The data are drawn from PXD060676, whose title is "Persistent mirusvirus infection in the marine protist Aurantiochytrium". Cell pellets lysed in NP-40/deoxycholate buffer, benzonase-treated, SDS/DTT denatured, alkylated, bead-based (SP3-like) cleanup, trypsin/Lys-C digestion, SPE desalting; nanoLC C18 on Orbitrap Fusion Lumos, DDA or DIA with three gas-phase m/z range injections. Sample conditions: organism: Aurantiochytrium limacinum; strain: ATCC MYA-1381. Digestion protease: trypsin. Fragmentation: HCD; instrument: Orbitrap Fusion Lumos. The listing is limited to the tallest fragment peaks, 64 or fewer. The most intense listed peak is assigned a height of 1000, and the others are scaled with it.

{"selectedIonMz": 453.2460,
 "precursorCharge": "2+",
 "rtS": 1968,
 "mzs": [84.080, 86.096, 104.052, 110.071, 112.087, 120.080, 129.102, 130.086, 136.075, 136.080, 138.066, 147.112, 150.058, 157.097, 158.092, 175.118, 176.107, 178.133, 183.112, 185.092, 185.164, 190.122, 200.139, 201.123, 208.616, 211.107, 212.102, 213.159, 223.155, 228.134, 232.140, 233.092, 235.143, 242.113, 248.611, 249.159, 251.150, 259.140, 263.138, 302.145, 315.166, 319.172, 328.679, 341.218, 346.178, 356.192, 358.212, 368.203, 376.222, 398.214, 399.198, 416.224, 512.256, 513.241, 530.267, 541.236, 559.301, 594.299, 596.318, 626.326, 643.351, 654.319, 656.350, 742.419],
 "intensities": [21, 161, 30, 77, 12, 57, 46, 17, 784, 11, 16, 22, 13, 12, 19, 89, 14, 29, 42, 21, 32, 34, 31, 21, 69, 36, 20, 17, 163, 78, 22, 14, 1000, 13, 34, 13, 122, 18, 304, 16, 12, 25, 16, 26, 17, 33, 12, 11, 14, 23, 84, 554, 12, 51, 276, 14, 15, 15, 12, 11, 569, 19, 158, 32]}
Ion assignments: 86.10 imm. L/I, 112.09 imm. R-NH3, 136.08 imm. Y, 157.10 internal PS-CO, 158.09 y1-NH3, 175.12 y1, 185.09 internal PS, 185.16 internal VL-CO, 200.14 internal LN-CO, 208.62 y4^2, 212.10 internal NP, 213.16 internal VL, 228.13 internal LN, 232.14 y2, 235.14 a2, 242.11 internal PSG, 263.14 b2, 302.15 y3-NH3, 319.17 y3, 358.21 b3-H2O, 376.22 b3, 398.21 y4-H2O, 399.20 y4-NH3, 416.22 y4, 512.26 y5-H2O, 513.24 y5-NH3, 530.27 y5, 626.33 y6-NH3, 643.35 y6, 742.42 y7
Best match: YVLNPSGR
Probability correct: 0.99
Other candidates: n/a
Modified residues: none
Monoisotopic mass: 904.4767 Da
Error: +0.9 ppm
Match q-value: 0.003
Measured neutral mass: 904.477 Da